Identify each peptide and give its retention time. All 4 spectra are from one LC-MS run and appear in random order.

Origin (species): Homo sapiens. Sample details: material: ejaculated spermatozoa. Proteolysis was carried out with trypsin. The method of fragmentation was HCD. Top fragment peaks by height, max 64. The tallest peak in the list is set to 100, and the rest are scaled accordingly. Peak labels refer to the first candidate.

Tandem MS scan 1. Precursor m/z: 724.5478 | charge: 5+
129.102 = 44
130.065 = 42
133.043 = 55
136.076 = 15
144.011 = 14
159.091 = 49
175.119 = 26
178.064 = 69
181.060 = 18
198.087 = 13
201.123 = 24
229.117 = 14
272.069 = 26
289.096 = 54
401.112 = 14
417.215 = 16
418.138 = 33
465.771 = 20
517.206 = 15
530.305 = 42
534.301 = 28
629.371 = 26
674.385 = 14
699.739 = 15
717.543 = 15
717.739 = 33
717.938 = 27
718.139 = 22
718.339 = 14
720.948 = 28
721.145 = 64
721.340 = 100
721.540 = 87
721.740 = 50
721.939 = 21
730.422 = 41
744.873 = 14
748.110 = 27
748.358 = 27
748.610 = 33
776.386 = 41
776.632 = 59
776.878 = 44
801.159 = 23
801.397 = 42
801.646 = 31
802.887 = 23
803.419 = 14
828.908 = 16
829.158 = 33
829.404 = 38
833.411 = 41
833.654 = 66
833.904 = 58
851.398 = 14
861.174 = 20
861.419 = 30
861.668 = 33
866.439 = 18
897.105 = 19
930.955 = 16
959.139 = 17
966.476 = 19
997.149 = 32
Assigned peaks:
ion	m/z
y1 +R	175.119
y5	674.385
y7 2+ +KQ	465.771
y8 2+ +H	534.301
y11 2+ +EYE	744.873
y13 2+ +KD	866.439
y14 2+ +E	930.955
y15 2+ +A	966.476
y21 3+	897.105
y22 3+ +W	959.139
y23 3+ +N	997.149
b2 +C(cam)Q	289.096
b3 +E	418.138
b4 +V	517.206
b2-NH3	272.069
b3-NH3	401.112
a1	133.043
p-H2O 5+	720.948
p-NH3 5+	721.145
imm Y	136.076
imm W	159.091
p-NH3 5+ M+1	721.340
p-NH3 5+ M+2	721.540
p-NH3 5+ M+3	721.740
First choice: C(cam)QEVINWLDRNQMAEKDEYEHKQKELER - high, 99%
tR = 46.8 min

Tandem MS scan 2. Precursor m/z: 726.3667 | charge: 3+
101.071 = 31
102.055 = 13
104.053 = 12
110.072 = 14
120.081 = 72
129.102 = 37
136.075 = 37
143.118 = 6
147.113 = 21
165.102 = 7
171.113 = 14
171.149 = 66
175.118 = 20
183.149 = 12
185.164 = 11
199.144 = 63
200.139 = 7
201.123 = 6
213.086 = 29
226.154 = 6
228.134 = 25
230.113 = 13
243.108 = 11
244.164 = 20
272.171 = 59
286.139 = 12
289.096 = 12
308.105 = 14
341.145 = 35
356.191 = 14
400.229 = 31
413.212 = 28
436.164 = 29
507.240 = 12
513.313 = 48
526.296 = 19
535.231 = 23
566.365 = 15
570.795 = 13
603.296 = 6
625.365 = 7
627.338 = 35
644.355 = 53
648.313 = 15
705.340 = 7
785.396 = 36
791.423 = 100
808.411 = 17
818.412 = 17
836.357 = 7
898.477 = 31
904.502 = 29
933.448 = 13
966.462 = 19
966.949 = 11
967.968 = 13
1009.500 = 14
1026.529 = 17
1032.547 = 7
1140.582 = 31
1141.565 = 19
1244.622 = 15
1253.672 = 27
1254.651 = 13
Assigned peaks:
ion	m/z
y1 +R	175.118
y2 +P	272.171
y3 +Q	400.229
y4 +L	513.313
y5 +M	644.355
y6 +F	791.423
y7 +L	904.502
y8 +Q	1032.547
b2 +FC(cam)	308.105
b3 +Q	436.164
b4 +V	535.231
b5 +L	648.313
b6 +G	705.340
b7 +L	818.412
b8 +D	933.448
a4	507.240
internal LG-CO	143.118
internal LG	171.113
internal QV-CO	200.139
internal DP	213.086
internal QV	228.134
internal GLD	286.139
internal C(cam)Q	289.096
internal PDQ	341.145
imm Q	101.071
imm M	104.053
imm F	120.081
First choice: FC(cam)QVLGLDPDQLFMLQPR - high, 99%
tR = 76.7 min

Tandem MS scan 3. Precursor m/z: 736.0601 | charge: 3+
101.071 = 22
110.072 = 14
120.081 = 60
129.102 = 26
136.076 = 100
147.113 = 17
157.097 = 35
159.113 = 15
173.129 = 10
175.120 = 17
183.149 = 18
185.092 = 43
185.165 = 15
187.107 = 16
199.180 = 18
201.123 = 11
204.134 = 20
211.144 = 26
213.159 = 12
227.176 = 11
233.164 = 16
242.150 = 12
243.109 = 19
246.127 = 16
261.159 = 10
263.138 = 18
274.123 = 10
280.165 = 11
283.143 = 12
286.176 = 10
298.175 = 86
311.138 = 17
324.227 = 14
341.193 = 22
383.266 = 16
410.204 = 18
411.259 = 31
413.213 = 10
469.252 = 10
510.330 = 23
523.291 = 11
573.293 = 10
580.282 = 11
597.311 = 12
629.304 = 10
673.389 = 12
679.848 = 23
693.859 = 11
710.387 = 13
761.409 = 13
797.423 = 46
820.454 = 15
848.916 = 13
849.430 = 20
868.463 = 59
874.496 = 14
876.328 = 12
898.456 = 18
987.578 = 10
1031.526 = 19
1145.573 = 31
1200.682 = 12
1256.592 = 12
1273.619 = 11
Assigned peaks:
ion	m/z
y1 +K	147.113
y2 +G	204.134
y3 +H	341.193
y4 +Q	469.252
y5 +Q	597.311
y6 +L	710.387
y7 +S	797.423
y8 +A	868.463
y9 +Y	1031.526
y10 +N	1145.573
y10 2+	573.293
y11 +Q	1273.619
y12 2+ +L	693.859
y14 2+ +YF	848.916
y15 2+ +V	898.456
b2 +SP	185.092
b3 +L	298.175
b4 +I	411.259
b5 +V	510.330
b6 +Y	673.389
b7 +F	820.454
y1-H2O	129.102
y2-NH3	187.107
y5-NH3	580.282
y11-NH3	1256.592
b3-H2O	280.165
a2	157.097
a4	383.266
internal SL-CO	173.129
internal PL-CO	183.149
internal IV-CO	185.165
internal LI-CO	199.180
internal SL	201.123
internal PL	211.144
internal IV	213.159
internal LI	227.176
internal FL-CO	233.164
internal LQ	242.150
internal QN	243.109
internal FL	261.159
internal VY	263.138
internal YF-CO	283.143
internal YF	311.138
internal PLI	324.227
internal VYF	410.204
internal IVYF	523.291
imm Q	101.071
imm H	110.072
imm F	120.081
imm Y	136.076
First choice: SPLIVYFLQNYASLQQHGK - high, 99%
tR = 73.5 min

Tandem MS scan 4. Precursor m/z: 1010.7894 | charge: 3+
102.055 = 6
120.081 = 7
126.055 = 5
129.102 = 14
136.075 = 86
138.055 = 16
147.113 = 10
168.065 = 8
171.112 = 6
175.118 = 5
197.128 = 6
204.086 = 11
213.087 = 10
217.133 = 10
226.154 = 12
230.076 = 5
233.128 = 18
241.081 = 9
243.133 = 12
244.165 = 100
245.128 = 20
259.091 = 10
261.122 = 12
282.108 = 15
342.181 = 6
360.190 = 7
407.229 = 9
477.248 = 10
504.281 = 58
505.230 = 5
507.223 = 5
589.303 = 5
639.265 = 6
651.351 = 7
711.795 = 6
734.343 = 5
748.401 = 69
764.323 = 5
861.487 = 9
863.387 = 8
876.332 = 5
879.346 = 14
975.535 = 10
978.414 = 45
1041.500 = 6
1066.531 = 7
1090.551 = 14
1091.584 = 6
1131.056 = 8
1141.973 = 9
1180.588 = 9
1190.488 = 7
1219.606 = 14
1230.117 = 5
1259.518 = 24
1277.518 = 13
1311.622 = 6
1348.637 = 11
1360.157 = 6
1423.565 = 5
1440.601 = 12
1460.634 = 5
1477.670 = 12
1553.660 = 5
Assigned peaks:
ion	m/z
y1 +K	147.113
y2 +P	244.165
y3 +Y	407.229
y4 +P	504.281
y5 +F	651.351
y6 +P	748.401
y7 +L	861.487
y8 +N	975.535
y9 +D	1090.551
y10 +E	1219.606
y11 +E	1348.637
y12 +E	1477.670
b2 +VP	197.128
b6	734.343
b7 +E	863.387
b8 +D	978.414
b10 +PD	1190.488
b11 +S	1277.518
b12 +Y	1440.601
b13 +L	1553.660
y1-H2O	129.102
y2-H2O	226.154
y12-NH3	1460.634
b11-H2O	1259.518
b12-NH3	1423.565
internal DP	213.087
internal PF-CO	217.133
internal DN	230.076
internal PY-CO	233.128
internal EE-H2O	241.081
internal LE	243.133
internal PF	245.128
internal EE	259.091
internal PY	261.122
internal PFP	342.181
internal PFFD	507.223
internal PFFDQE	764.323
imm E	102.055
imm F	120.081
imm Y	136.075
First choice: VPFFDQEDPDSYLEEEDNLPFPYPK - high, 98%
tR = 74.0 min